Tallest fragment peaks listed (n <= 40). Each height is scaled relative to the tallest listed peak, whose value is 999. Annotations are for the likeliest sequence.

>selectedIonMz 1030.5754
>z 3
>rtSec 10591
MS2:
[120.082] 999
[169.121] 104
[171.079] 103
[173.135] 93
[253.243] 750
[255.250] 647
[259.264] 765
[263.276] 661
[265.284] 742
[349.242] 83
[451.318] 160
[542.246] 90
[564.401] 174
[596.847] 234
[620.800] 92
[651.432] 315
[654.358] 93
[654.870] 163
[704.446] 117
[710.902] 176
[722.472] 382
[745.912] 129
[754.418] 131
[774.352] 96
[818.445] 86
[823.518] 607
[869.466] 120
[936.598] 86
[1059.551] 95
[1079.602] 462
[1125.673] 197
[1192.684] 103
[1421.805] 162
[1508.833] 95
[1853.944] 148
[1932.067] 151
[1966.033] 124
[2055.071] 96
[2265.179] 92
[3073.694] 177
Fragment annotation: y(1) +K(+304.21) 451.318, y(2) +I 564.401, y(3) +S 651.432, y(4) +A 722.472, y(5) +T 823.518, y(6) +L 936.598, b(8) 1079.602, b(9) +L 1192.684, b(16) 1966.033, immonium F 120.082
Possible peptides:
1) (+304.21)-LGSAADFLLDISETDLSTLTASIK(+304.21) | 0.90
Modified residues: a TMTpro tag on the N-terminus and a TMTpro tag on K24; Calculated mass: 3088.7041 Da; Mass error: +0.1 ppm; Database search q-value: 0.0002

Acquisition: Derived from Cricetulus griseus. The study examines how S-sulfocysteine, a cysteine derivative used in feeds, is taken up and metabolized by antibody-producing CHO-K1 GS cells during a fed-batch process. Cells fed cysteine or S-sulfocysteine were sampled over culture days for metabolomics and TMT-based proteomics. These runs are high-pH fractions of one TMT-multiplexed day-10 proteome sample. Digestion was done with trypsin. Note that the instrument was timsTOF Pro.